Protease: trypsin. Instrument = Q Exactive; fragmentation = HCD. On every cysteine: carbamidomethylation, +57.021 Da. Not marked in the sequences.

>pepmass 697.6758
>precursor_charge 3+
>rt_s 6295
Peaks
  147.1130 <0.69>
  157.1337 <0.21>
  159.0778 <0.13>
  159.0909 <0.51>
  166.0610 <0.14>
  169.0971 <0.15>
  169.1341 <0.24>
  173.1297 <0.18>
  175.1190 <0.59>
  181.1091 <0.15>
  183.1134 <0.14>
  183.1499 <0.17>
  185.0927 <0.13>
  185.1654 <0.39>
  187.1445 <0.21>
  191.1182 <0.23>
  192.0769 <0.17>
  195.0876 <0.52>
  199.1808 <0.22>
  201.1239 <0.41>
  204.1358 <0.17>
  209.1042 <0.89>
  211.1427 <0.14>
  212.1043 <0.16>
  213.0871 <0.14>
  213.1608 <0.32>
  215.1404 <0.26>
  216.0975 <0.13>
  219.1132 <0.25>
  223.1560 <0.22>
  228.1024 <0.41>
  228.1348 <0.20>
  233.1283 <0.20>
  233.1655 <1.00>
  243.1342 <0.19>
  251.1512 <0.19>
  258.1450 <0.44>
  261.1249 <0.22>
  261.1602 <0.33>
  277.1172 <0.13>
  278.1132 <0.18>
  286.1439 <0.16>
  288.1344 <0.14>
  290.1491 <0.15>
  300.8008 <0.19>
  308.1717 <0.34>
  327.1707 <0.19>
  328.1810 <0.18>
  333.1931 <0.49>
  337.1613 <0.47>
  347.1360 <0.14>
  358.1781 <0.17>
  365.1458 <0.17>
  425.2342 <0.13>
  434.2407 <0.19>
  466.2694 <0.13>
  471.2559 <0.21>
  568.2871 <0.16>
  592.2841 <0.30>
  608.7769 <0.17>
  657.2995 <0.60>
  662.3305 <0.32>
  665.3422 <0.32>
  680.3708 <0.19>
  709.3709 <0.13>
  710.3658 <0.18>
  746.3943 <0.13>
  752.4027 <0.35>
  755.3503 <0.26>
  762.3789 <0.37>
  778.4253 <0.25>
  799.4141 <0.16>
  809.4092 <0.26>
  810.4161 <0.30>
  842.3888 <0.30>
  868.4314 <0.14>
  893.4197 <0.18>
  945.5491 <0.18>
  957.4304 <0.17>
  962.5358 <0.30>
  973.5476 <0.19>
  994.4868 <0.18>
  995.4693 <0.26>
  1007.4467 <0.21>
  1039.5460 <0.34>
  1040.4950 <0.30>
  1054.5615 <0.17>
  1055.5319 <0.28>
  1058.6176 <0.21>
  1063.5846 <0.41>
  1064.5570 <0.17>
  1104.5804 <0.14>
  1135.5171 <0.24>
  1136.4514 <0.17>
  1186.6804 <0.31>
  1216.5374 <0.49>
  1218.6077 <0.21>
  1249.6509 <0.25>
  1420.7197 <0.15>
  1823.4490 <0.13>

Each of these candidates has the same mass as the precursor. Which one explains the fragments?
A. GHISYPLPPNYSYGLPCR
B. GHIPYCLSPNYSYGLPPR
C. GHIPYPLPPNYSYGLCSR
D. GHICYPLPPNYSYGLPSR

Candidate C. Compare the matched b and y ions: 3 for A, 5 for B, 14 for C and 3 for D.

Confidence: 0.99
Matched peaks: 175.1190 y1; 195.0876 b2; 288.1344 y5-17^2+; 308.1717 b3; 568.2871 b5; 592.2841 y5; 608.7769 y10^2+; 657.2995 y11^2+; 665.3422 b6; 755.3503 y6; 762.3789 y13^2+; 778.4253 b7; 842.3888 y7; 1216.5374 y10; 1249.6509 b11